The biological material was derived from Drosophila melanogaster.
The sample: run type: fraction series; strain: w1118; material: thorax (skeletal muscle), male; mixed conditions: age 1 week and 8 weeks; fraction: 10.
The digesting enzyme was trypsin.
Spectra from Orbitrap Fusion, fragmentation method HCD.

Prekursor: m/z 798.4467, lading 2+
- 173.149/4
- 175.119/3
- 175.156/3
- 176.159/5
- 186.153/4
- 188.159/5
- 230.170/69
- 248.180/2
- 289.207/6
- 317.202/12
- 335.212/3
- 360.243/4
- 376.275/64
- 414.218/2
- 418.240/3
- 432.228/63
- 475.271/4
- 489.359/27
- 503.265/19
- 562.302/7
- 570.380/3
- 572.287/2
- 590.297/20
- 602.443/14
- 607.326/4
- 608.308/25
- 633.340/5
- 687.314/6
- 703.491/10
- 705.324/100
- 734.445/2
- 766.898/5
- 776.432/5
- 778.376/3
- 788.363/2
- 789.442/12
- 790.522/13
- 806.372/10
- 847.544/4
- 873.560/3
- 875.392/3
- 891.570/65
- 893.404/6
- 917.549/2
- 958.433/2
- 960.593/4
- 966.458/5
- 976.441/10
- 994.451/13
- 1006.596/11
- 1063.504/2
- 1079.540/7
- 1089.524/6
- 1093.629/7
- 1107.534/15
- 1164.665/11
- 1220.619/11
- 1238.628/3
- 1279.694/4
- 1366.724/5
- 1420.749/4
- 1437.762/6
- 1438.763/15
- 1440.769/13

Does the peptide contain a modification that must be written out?
Yes. To report: a TMT 6/10/11-plex tag on the N-terminus and a TMT 6/10/11-plex tag on K11.

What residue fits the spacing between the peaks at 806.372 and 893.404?
With a residue mass of 87.032, serine (S) matches the gap of 87.032.

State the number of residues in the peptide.
11 residues.

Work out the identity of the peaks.
376.275 -> y1 +K[TMT6plex] | 489.359 -> y2 +I | 602.443 -> y3 +L | 703.491 -> y4 +T | 790.522 -> y5 +S | 891.570 -> y6 +T | 1006.596 -> y7 +D | 1093.629 -> y8 +S | 1164.665 -> y9 +A | 1279.694 -> y10 +D | 317.202 -> b1 +[TMT6plex]-S | 432.228 -> b2 +D | 503.265 -> b3 +A | 590.297 -> b4 +S | 705.324 -> b5 +D | 806.372 -> b6 +T | 893.404 -> b7 +S | 994.451 -> b8 +T | 1107.534 -> b9 +L | 1220.619 -> b10 +I | 873.560 -> y6-H2O | 414.218 -> b2-H2O | 572.287 -> b4-H2O | 687.314 -> b5-H2O | 788.363 -> b6-H2O | 875.392 -> b7-H2O | 976.441 -> b8-H2O | 1089.524 -> b9-H2O | 289.207 -> a1 | 475.271 -> a3 | 562.302 -> a4 | 778.376 -> a6 | 966.458 -> a8 | 1079.540 -> a9 | 789.442 -> p-H2O++ | 230.170 -> whole tag

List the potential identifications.
[TMT6plex]-SDASDTSTLIK[TMT6plex] (confidence 0.99)

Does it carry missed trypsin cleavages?
Missed sites: 0.

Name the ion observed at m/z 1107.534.
m/z 1107.534 is due to b9, that is, the first 9 residues (SDASDTSTL), charge 1+.

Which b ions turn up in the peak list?
b1, b2, b3, b4, b5, b6, b7, b8, b9 and b10.

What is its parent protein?
Bent, isoform F (bt, D1YSG0), residues 7918 to 7928.